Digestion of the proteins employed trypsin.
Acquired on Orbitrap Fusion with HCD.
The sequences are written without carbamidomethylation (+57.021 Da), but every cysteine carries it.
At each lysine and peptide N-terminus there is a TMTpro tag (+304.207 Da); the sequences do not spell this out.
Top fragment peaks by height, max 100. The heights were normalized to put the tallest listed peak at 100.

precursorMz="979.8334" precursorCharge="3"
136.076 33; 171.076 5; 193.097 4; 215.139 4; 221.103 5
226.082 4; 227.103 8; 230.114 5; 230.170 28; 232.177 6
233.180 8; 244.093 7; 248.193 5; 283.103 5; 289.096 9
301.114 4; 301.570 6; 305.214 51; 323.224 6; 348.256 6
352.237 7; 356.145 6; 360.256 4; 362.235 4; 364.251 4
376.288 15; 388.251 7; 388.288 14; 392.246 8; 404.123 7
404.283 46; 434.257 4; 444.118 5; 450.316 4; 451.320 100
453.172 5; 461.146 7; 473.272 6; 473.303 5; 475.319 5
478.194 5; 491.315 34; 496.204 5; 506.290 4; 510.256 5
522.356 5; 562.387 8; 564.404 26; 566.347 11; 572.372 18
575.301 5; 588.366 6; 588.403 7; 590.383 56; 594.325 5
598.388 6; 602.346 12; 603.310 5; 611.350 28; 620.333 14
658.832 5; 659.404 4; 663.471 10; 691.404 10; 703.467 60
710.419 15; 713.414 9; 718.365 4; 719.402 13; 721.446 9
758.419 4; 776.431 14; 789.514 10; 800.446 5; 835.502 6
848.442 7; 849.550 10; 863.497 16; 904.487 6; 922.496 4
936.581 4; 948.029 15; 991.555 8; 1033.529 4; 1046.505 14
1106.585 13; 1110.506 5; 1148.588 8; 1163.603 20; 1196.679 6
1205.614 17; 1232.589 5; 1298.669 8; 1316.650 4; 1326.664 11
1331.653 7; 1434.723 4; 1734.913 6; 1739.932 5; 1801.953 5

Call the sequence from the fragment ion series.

Neutral mass 2936.478 Da (precursor m/z 979.8334, 3+).

y series, read from the C-terminus, starting from water plus a proton (19.018):
y1 451.320: +432.302 = K(+304.21)
y2 611.350: +160.030 = C(+57.02)
y3 710.419: +99.069 = V
Last y ion to whole peptide (MH+): 2227.07 = an open gap

b series, read from the N-terminus, beginning at a proton (1.007):
b1 404.283: +403.276 = V with the terminal +304.21
b2 491.315: +87.032 = S
b3 590.383: +99.068 = V
b4 703.467: +113.084 = L/I
b5 863.497: +160.030 = C(+57.02)
b6 991.555: +128.058 = Q
b7 1106.585: +115.030 = D
b8 1163.603: +57.018 = G
b9 1326.664: +163.061 = Y

Joining the ladders at b 1326.664 and y 710.419: 901.41 = an open gap

Reading, N- to C-terminus: VSVLCQDGY<901.41>VCK (unresolved stretches are given as masses). L stands for leucine or isoleucine, which have the same mass.

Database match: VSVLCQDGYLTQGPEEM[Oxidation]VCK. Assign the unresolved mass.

901.41: LTQGPEEM[Oxidation], 901.385 by calculation
Calculated mass 2936.458 Da; observed 2936.478 Da.

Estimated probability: 90%
Labelled peaks: 451.320 -> y(1) | 611.350 -> y(2) | 710.419 -> y(3) | 404.283 -> b(1) | 491.315 -> b(2) | 590.383 -> b(3) | 703.467 -> b(4) | 863.497 -> b(5) | 991.555 -> b(6) | 1106.585 -> b(7) | 1163.603 -> b(8) | 1326.664 -> b(9) | 594.325 -> y(2)-NH3 | 922.496 -> y(5)-CH4SO | 1148.588 -> y(7)-CH4SO | 1205.614 -> y(8)-CH4SO | 1434.723 -> y(10)-CH4SO | 473.303 -> b(2)-H2O | 572.372 -> b(3)-H2O | 376.288 -> a(1) | 562.387 -> a(3) | 835.502 -> a(5) | 1298.669 -> a(9) | 215.139 -> LT internal | 227.103 -> PE internal | 230.114 -> TQ internal | 244.093 -> QD internal | 289.096 -> CQ internal | 301.114 -> QDG internal | 356.145 -> PEE internal | 404.123 -> CQD internal | 461.146 -> CQDG internal | 136.076 -> imm(Y) | 305.214 -> cleaved tag
Probably co-isolated: SNNVEM[Oxidation]DWVLK (2+), giving 506.290 -> b(2) | 564.404 -> y(2) | 620.333 -> b(3) | 663.471 -> y(3) | 719.402 -> b(4) | 848.442 -> b(5) | 849.550 -> y(4) | 1110.506 -> b(7)